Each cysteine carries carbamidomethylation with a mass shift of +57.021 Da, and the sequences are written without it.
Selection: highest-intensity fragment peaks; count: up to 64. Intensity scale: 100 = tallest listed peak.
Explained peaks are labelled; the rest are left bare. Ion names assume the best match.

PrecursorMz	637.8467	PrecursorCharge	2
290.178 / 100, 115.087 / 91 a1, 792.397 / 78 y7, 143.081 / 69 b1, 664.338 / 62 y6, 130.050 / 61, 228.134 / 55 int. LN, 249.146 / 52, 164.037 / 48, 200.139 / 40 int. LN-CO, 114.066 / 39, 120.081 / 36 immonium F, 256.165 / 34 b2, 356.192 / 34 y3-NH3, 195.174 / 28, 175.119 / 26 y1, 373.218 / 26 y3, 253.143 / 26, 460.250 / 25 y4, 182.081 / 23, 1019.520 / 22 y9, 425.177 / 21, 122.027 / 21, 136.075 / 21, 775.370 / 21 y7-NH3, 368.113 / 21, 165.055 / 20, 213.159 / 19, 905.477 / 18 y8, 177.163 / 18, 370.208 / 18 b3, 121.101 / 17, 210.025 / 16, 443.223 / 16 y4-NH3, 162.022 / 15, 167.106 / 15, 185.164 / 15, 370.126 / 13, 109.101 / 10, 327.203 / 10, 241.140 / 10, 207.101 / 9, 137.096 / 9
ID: [Carbamyl]-VLNIQGFSPTR, probability 85%
Molecular formula: C56H91N17O17
Calculated mass: 1273.6779 Da
Precursor error: +0.8 ppm
Matched intensity: 50%
Bonds covered: 8 of 10
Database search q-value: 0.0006
Protein's organism: Rattus norvegicus
Measured neutral mass: 1273.679 Da
Residues the ladder does not order: G6-F7, P9-T10

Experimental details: The analysed material came from Rattus norvegicus. Experimental condition: method: nanoLC-MS/MS, data-dependent acquisition, label-free. The protease used was trypsin.